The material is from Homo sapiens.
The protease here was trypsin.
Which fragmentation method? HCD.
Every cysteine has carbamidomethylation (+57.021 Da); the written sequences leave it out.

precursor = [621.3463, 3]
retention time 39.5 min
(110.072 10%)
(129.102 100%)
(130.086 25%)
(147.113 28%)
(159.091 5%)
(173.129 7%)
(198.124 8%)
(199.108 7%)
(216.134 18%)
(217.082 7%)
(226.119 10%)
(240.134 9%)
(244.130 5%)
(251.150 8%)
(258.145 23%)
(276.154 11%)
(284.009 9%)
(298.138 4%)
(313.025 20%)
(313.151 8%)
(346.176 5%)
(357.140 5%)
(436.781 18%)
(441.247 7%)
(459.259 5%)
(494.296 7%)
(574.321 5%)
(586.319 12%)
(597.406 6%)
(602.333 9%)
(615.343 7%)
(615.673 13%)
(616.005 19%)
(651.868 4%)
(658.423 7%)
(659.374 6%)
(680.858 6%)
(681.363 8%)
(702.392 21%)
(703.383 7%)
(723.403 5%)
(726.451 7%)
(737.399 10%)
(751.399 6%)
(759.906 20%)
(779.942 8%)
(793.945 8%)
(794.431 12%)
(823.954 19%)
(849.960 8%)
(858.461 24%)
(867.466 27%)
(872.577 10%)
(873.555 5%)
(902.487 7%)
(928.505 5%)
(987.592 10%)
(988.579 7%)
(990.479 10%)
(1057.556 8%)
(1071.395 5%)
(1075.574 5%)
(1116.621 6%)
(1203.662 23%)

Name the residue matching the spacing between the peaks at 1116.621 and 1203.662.
They sit 87.041 apart, and that matches serine (S) (residue mass 87.032).

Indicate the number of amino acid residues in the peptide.
Peptide length = 16 residues.

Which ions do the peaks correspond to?
129.10 y1-H2O+, 130.09 y1-NH3+, 147.11 y1+, 198.12 b2-H2O+, 199.11 b2-NH3+, 216.13 b2+, 217.08 DT internal, 244.13 KD internal, 258.15 y2-H2O+, 276.15 y2+, 436.78 y7++, 441.25 b4-H2O+, 459.26 b4+, 494.30 y8++, 602.33 y10++, 615.34 precursor-H2O+++, 615.67 precursor-NH3+++, 616.01 precursor-NH3+++ isotope, 651.87 y11++, 658.42 y5+, 659.37 b6+, 680.86 b12++, 681.36 b12++ isotope, 702.39 y12++, 737.40 b13++, 751.40 y13-NH3++, 759.91 y13++, 793.95 b14++, 823.95 y14++, 849.96 b15-NH3++, 858.46 b15++, 867.47 y15++, 987.59 y8+, 990.48 b9+, 1116.62 y9+, 1203.66 y10+

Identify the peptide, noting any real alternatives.
KSKDTVSEDTIRLIEK 0.99

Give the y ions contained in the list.
y1, y2, y5, y7, y8, y9, y10, y11, y12, y13, y14 and y15.

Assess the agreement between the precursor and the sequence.
m/z calculated: 621.3458. Resulting error: +0.8 ppm.